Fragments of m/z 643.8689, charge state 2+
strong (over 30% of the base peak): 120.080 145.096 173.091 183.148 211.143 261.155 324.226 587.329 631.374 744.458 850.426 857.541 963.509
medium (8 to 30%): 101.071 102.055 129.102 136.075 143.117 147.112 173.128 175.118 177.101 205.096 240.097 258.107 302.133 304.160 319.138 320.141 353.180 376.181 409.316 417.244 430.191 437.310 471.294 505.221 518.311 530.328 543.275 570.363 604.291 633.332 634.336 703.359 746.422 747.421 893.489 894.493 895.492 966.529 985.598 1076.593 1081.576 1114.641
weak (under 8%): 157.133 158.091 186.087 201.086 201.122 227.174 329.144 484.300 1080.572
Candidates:
  TAEQIITILER [very high, 99%]
Mods: none
Elemental formula: C56H99N15O19
Calculated mass: 1285.7242 Da
Cleavages seen: 9 of 10
Measured neutral mass: 1285.723 Da
Identified fragments: 101.071 = immonium Q | 102.055 = immonium E | 145.096 = a2+ | 158.091 = y1-NH3+ | 173.091 = b2+ | 175.118 = y1+ | 302.133 = b3+ | 304.160 = y2+ | 329.144 = int(AEQ) | 417.244 = y3+ | 430.191 = b4+ | 484.300 = y8-H2O++ | 530.328 = y4+ | 543.275 = b5+ | 631.374 = y5+ | 744.458 = y6+ | 857.541 = y7+ | 985.598 = y8+ | 1114.641 = y9+

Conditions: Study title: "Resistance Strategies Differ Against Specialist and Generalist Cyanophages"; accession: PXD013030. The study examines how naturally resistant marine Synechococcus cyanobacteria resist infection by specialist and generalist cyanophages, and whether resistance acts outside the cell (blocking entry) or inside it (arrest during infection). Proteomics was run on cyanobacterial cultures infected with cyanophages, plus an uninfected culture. Recorded for this sample: organism: Synechococcus; treatment: cyanophage infection. Enzyme used for proteolysis: trypsin. How were the spectra acquired? On Q Exactive, using HCD.